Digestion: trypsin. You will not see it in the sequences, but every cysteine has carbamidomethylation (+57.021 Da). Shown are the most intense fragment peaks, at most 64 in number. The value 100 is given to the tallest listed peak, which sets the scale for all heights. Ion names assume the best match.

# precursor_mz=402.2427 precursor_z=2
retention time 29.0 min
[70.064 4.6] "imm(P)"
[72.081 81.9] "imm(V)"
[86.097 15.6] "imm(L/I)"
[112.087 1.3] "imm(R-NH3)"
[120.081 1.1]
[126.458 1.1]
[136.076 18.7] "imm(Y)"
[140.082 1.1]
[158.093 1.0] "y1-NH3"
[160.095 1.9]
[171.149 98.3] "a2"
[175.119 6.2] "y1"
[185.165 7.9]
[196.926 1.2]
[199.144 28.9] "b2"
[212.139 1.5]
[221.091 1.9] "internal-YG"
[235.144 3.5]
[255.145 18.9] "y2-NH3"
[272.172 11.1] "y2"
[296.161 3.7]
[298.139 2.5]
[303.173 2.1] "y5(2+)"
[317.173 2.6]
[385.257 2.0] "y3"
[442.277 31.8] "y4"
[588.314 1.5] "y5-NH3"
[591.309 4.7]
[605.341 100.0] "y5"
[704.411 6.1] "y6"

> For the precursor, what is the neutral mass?
802.471 Da, which is the difference m/z − 1.00728 multiplied by 2.

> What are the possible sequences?
VVYGIPR - 99%

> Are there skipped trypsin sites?
None were missed.